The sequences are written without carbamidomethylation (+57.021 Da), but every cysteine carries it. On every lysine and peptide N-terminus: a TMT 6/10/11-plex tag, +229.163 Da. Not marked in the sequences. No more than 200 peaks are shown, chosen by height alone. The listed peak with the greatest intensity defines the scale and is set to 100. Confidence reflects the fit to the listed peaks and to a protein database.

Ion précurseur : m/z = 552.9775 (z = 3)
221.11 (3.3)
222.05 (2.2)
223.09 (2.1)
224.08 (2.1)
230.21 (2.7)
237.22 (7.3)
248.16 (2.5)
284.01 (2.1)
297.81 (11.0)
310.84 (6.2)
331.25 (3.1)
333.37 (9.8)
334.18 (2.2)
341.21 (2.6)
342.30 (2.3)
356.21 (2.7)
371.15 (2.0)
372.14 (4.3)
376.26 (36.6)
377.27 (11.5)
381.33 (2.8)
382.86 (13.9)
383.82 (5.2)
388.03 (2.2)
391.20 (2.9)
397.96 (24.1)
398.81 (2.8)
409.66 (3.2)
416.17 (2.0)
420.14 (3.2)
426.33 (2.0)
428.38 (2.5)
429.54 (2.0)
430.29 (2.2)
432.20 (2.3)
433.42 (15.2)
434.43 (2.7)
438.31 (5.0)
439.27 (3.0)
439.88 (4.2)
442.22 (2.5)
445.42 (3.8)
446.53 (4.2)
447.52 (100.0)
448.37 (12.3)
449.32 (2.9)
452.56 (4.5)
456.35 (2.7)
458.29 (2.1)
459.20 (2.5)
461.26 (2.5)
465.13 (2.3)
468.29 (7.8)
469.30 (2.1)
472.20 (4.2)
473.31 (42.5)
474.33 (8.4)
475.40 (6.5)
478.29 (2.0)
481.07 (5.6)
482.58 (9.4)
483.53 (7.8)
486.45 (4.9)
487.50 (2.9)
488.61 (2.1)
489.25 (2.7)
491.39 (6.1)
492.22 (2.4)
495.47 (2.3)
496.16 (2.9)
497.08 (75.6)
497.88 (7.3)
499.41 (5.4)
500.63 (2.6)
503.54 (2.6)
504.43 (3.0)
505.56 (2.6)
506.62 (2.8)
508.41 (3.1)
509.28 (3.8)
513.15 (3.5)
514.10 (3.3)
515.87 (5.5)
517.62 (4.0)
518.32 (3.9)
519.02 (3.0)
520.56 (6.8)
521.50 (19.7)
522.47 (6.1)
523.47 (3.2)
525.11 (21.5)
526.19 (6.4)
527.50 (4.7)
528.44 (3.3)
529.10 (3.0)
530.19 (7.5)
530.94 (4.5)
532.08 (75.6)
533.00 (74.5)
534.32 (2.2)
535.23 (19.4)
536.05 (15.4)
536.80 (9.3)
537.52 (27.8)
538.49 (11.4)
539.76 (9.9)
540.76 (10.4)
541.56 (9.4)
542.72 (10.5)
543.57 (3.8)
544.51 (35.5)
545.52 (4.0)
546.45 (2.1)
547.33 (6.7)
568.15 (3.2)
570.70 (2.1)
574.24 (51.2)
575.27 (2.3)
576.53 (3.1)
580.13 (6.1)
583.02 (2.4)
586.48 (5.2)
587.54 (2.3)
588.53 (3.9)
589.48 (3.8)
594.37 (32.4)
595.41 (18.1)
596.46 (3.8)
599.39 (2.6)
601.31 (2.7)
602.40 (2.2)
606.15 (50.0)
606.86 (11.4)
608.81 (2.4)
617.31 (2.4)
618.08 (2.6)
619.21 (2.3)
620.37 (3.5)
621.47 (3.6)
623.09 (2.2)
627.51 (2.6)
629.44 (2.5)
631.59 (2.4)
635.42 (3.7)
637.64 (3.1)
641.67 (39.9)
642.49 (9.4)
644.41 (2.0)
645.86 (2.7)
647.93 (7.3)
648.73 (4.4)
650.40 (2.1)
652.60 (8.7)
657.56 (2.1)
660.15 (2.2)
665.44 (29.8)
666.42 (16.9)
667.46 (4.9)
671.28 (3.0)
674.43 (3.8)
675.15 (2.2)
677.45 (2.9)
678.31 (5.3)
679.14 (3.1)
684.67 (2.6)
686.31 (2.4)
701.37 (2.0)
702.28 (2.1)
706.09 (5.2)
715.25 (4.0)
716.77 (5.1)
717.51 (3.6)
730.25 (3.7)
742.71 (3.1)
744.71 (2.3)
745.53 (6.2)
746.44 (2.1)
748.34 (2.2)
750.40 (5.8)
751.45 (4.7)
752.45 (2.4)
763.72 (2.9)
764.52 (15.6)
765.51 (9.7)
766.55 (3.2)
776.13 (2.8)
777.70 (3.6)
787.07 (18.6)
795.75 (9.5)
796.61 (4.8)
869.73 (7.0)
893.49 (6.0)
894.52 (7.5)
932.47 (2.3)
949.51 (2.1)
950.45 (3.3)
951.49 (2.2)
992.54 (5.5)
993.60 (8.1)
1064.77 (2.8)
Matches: {"THYYVVAM(ox)AK": "99%"}
Modifications: oxidation on M8 | Molecular formula: C71[13C]8H123N15[15N]2O19S | Precursor mass error: -0.3 ppm | Bonds covered: 8 of 9 | Protein match: Inhibitor of carbonic anhydrase (Inhca, Q9DBD0) | Location: 112-121 | Organism: Mus musculus | Stretches of unproven order: none
Ion assignments:
* 447.52 = b5^2+
* 497.08 = b6^2+
* 532.08 = b7^2+
* 606.15 = b8^2+
* 641.67 = b9^2+
* 376.26 = y1
* 594.37 = y3
* 665.44 = y4
* 397.96 = b4^2+
* 666.42 = y4 iso1
* 764.52 = y5
* 382.86 = y5^2+
* 377.27 = y1 iso1
* 297.81 = y3^2+
* 333.37 = y4^2+
* 765.51 = y5 iso1
* 468.29 = b2
* 893.49 = b5
* 992.54 = b6
* 331.25 = b1
* 469.30 = b2 iso1

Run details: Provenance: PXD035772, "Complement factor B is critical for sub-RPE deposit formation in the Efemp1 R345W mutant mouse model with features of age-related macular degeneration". Sample species: Mus musculus. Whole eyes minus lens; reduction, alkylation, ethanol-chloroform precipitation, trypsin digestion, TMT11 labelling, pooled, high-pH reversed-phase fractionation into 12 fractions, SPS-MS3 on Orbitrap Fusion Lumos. enzyme=trypsin. Tandem mass spectra were obtained on Orbitrap Fusion Lumos by means of CID fragmentation. Fragment tolerance: 0.5 m/z.